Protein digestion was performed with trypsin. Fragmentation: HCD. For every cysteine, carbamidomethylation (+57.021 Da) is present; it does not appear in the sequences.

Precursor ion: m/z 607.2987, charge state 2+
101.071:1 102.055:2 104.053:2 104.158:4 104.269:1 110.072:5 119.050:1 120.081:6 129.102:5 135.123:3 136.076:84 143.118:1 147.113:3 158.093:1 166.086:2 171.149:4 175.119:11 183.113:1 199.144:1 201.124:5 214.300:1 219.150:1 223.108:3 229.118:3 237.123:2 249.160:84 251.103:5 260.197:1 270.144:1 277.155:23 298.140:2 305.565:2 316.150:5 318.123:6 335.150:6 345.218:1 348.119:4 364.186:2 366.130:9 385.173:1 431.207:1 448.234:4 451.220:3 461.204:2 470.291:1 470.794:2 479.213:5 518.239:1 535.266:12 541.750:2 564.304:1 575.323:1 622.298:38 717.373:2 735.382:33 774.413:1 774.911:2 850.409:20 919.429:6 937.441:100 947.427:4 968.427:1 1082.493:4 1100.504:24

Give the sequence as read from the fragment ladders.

Precursor neutral mass is 1212.583 Da (m/z 607.2987, charge state 2+).

From the C-terminus, the y series, with water plus one proton (19.018) as its origin:
y1 175.119: +156.101 = R
y2 335.150: +160.031 = C(+57.02)
y3 448.234: +113.084 = L/I
y4 535.266: +87.032 = S
y5 622.298: +87.032 = S
y6 735.382: +113.084 = L/I
y7 850.409: +115.027 = D
y8 937.441: +87.032 = S
y9 1100.504: +163.063 = Y
Subtracting the last y ion from MH+: 113.09 = L/I

Here is the b series, read from the N-terminus and starting from a proton (1.007):
b2 277.155: +276.148 = a gap consistent with L/I + Y
b3 364.186: +87.031 = S
b4 479.213: +115.027 = D

With a calculated mass of 1212.581 Da, IYSDLSSICR is the matched peptide. The masses do not tell L from I, so that choice is not read from the ladders.

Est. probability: 99%
Peak annotations:
m/z 175.119: y1
m/z 335.150: y2
m/z 448.234: y3
m/z 535.266: y4
m/z 622.298: y5
m/z 735.382: y6
m/z 850.409: y7
m/z 937.441: y8
m/z 1100.504: y9
m/z 277.155: b2
m/z 364.186: b3
m/z 479.213: b4
m/z 158.093: y1-NH3
m/z 318.123: y2-NH3
m/z 431.207: y3-NH3
m/z 518.239: y4-NH3
m/z 717.373: y6-H2O
m/z 919.429: y8-H2O
m/z 1082.493: y9-H2O
m/z 541.750: y9-H2O++
m/z 461.204: b4-H2O
m/z 249.160: a2
m/z 451.220: a4
m/z 183.113: LS-H2O internal
m/z 201.124: LS internal
m/z 223.108: YS-CO internal
m/z 229.118: DL internal
m/z 251.103: YS internal
m/z 298.140: SDL-H2O internal
m/z 316.150: SDL internal
m/z 348.119: YSD-H2O internal
m/z 366.130: YSD internal
m/z 136.076: Imm-Y